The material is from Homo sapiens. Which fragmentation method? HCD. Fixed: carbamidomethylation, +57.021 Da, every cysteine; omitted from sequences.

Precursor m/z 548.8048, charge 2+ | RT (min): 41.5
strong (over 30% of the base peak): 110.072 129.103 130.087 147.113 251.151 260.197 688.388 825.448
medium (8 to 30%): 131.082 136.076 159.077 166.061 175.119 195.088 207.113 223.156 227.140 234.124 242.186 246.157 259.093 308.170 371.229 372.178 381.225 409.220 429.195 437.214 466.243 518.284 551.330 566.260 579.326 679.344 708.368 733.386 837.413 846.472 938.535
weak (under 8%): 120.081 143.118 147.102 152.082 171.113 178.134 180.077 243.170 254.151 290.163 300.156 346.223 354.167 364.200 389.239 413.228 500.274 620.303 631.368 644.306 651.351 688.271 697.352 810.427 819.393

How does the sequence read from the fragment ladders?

Neutral mass 1095.595 Da (precursor m/z 548.8048, 2+).

From a start of water plus a proton (19.018), the y ions read from the C-terminal end:
y1 147.113: +128.095 = K
y2 260.197: +113.084 = L/I
y3 389.239: +129.042 = E
y4 518.284: +129.045 = E
y5 631.368: +113.084 = L/I
y6 688.388: +57.020 = G
y7 825.448: +137.060 = H
y8 938.535: +113.087 = L/I
Gap from the last y ion to MH+: 158.07 = tentatively A + S, or G + T, order unknown

b fragments, read from the N-terminus, starting with one proton (1.007):
b2 159.077: +158.070 = tentatively A + S, or G + T, order unknown
b4 409.220: +250.143 = tentatively H + L/I, order unknown
b5 466.243: +57.023 = G
b6 579.326: +113.083 = L/I
b7 708.368: +129.042 = E
b8 837.413: +129.045 = E
From the final b ion to the whole peptide (MH+ minus water): 241.18 = tentatively K + L/I, order unknown

Partial sequence: {158.070}LHGLEELK. Read L as L or I.

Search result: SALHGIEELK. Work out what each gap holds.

SA weighs 158.069, for the gap of 158.070.
Calculated mass 1095.592 Da; observed 1095.595 Da.

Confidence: firm
Assigned peaks: 110.072 is imm(H); 129.103 is y1-18; 130.087 is y1-17; 131.082 is a2; 143.118 is int. GI-28; 147.113 is y1; 159.077 is b2; 171.113 is int. GI; 195.088 is int. HG; 223.156 is int. LH-28; 242.186 is y2-18; 243.170 is y2-17; 251.151 is int. LH; 254.151 is b3-18; 259.093 is int. EE; 260.197 is y2; 300.156 is int. GIE; 308.170 is int. LHG; 354.167 is int. IEE-18; 371.229 is y3-18; 372.178 is int. IEE; 381.225 is a4; 389.239 is y3; 409.220 is b4; 413.228 is y7^2; 429.195 is int. GIEE; 437.214 is int. HGIE; 466.243 is b5; 500.274 is y4-18; 518.284 is y4; 551.330 is a6; 579.326 is b6; 631.368 is y5; 688.388 is y6; 708.368 is b7; 825.448 is y7; 837.413 is b8; 938.535 is y8